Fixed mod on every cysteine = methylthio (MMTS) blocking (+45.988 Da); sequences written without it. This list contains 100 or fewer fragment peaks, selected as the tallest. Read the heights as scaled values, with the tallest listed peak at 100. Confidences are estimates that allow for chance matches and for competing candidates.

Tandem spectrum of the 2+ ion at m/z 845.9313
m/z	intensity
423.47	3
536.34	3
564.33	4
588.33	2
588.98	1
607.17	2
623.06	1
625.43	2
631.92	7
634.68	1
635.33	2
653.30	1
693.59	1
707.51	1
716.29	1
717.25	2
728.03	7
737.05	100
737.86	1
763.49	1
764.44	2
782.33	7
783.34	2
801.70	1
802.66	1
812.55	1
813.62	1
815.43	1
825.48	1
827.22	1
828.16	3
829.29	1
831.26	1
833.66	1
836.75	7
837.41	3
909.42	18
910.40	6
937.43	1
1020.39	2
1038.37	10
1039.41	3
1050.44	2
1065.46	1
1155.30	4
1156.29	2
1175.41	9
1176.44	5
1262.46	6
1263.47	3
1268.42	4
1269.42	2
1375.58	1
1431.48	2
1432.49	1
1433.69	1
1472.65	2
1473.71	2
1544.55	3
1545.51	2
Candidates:
#1 SMPLSHEPFEIYLK [confident]
Formula: C79H119N17O22S
Measured neutral mass: 1689.848 Da
Marked peaks: 536.34 y4; 631.92 y10 2+; 737.05 y12 2+; 782.33 b7; 783.34 b7 13C; 836.75 precursor-H2O 2+; 909.42 y7; 910.40 y7 13C; 1038.37 y8; 1039.41 y8 13C; 1155.30 b10; 1156.29 b10 13C; 1175.41 y9; 1176.44 y9 13C; 1262.46 y10; 1263.47 y10 13C; 1268.42 b11; 1269.42 b11 13C; 1431.48 b12; 1432.49 b12 13C; 1472.65 y12; 1473.71 y12 13C; 1544.55 b13; 1545.51 b13 13C

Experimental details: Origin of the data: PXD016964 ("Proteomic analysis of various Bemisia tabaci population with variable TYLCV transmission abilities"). Taxon: Bemisia tabaci. Recorded for this sample: material: whole adult insects; medium: cotton seedlings. The proteins had been digested by trypsin. Mass spectrometer used: LTQ Orbitrap Velos. Fragment masses are of low resolution, good to about 0.5 m/z.